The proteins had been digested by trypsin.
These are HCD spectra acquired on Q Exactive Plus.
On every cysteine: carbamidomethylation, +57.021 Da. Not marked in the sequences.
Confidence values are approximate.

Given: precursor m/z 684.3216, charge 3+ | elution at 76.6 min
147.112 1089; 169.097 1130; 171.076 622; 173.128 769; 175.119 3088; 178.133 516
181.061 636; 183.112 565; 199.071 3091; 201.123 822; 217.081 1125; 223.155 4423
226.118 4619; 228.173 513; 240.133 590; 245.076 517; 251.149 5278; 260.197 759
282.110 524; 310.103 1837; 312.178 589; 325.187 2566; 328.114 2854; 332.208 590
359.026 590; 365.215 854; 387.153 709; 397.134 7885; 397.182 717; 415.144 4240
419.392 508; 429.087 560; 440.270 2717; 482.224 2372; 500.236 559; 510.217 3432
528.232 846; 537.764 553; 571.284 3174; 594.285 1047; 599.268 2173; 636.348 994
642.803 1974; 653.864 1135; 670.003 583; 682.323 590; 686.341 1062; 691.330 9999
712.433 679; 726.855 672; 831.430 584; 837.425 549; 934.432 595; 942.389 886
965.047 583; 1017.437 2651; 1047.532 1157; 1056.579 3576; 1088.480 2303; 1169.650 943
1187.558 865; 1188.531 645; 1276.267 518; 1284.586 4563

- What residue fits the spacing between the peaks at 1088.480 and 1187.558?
  The observed gap, 99.078, agrees with the residue mass of valine (V), 99.068.

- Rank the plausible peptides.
  [Gln->pyro-Glu]-QSESIAAPPVASEDMDKHR (99%)

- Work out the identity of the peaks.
  169.10 internal AP, 171.08 a2, 173.13 internal SI-CO, 175.12 y1, 181.06 b2-H2O, 183.11 internal SI-H2O, 199.07 b2, 201.12 internal SI, 217.08 internal SE, 240.13 internal AAP, 245.08 internal ED, 310.10 b3-H2O, 312.18 y2, 328.11 b3, 387.15 a4, 397.13 b4-H2O, 415.14 b4, 440.27 y3, 500.24 a5, 510.22 b5-H2O, 528.23 b5, 594.29 y10 2+, 599.27 b6, 642.80 y11 2+, 682.32 y12-H2O 2+, 686.34 y5, 691.33 y12 2+, 726.86 y13 2+, 1017.44 y8, 1088.48 y9, 1187.56 y10, 1284.59 y11